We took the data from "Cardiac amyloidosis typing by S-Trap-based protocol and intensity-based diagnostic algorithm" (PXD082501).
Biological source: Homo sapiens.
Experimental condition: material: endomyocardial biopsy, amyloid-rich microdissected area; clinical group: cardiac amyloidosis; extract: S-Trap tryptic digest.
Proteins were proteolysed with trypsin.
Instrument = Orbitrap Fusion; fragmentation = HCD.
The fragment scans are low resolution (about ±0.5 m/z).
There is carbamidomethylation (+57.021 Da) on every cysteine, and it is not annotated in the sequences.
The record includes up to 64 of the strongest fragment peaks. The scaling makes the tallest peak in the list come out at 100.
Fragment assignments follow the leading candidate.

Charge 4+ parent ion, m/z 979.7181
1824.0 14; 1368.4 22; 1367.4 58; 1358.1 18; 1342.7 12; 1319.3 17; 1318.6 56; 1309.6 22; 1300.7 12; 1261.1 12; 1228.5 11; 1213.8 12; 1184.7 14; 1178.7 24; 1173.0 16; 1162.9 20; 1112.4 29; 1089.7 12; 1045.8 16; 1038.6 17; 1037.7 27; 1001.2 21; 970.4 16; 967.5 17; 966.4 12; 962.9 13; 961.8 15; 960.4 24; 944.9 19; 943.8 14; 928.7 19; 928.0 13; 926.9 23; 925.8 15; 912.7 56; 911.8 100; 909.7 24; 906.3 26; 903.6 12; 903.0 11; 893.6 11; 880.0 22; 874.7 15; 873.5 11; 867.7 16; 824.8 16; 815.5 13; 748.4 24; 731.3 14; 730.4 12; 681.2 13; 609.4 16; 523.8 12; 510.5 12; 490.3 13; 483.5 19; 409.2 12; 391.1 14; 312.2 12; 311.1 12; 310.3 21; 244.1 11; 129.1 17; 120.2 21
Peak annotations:
mz,ion
391.1,y(3) +EKD
815.5,y(7)
928.7,y(8) +I
1178.7,y(10) +HI
1824.0,y(15)
970.4,y(16)^2 +D
1112.4,y(19)^2 +GNL
1162.9,y(20)^2 +T
1318.6,y(23)^2 +PDV
911.8,y(24)^3 +P
748.4,b(6)
966.4,b(8) +FA
1037.7,b(9) +A
1184.7,b(10) +F
1358.1,y(24)-H2O^2
730.4,b(6)-H2O
731.3,b(6)-NH3
120.2,immonium F
1038.6,b(9) iso1
Match: EEVDQM(+15.99)FAAFPPDVTGNLDYK(+27.99)NLVHIITHGEEKD (35%); else something unlisted (65%)
Measured neutral mass: 3914.843 Da